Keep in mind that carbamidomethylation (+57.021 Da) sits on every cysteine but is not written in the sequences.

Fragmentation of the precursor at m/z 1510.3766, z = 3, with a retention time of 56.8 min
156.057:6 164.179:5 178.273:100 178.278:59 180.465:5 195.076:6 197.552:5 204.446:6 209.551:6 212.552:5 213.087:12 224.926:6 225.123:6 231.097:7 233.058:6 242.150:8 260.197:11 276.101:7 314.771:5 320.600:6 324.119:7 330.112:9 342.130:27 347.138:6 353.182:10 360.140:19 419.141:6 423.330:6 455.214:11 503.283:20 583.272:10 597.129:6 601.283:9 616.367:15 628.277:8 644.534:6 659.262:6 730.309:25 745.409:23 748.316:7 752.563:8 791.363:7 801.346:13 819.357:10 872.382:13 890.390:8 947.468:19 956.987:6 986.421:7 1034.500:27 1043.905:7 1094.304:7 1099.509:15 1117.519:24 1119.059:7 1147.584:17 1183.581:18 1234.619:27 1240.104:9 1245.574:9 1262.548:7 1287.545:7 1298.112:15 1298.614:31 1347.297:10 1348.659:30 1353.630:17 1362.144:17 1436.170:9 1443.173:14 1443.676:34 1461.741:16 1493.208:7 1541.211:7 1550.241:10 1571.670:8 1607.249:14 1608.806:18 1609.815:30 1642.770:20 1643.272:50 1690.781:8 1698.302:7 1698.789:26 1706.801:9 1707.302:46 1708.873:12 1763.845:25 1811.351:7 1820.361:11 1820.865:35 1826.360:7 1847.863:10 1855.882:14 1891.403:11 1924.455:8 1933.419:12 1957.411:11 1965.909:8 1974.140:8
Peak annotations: 213.087 b2-18; 231.097 b2; 242.150 internal LQ; 260.197 y2; 276.101 internal QM(+15.99); 342.130 b3-18; 347.138 internal QM(+15.99)A; 360.140 b3; 419.141 internal SSDE; 455.214 b4-18; 503.283 y4; 583.272 b5-18; 601.283 b5; 616.367 y5; 730.309 b6-18; 745.409 y6; 748.316 b6; 791.363 a7; 801.346 b7-18; 819.357 b7; 872.382 b8-18; 890.390 b8; 947.468 y8; 986.421 b9-18; 1034.500 y9; 1099.509 b10-18; 1117.519 b10; 1147.584 y10; 1234.619 y11; 1245.574 b11; 1298.112 y22^2; 1298.614 b12-18; 1348.659 y12; 1353.630 y23-17^2; 1362.144 y23^2; 1443.676 y24^2; 1461.741 y13; 1493.208 y25^2; 1541.211 y26-18^2; 1550.241 y26^2; 1607.249 y27^2; 1608.806 y14; 1609.815 y14 isotope; 1642.770 y28^2; 1643.272 y28^2 isotope; 1698.302 y29-17^2; 1706.801 y29^2; 1811.351 y31-18^2; 1820.361 y31^2; 1820.865 y31^2 isotope; 1855.882 y32^2; 1891.403 y33^2
Sequence: ETELQM(+15.99)AANLQANNVYQDN(+0.98)ERDQEVFLNSLSSDEINELK [30%] / ETELQM(+15.99)AANLQANNVYQDNERDQ(+0.98)EVFLNSLSSDEINELK [30%] / ETELQM(+15.99)AANLQANNVYQ(+0.98)DNERDQEVFLNSLSSDEINELK [15%]
Localization is not certain.
Neutral mass: 4528.108 Da

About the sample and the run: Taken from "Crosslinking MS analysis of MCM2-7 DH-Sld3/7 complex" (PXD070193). This sample is of Saccharomyces cerevisiae origin. Recorded for this sample: run type: fraction series; material: purified MCM2-7 double hexamer-Sld3/Sld7 protein complex; treatment: BS3 crosslinking; dose: 5 mM BS3; extract: tryptic peptides, size exclusion enriched crosslinked peptides; fraction: SEC fraction 5. Digestion: trypsin. Data acquired on Orbitrap Fusion Lumos.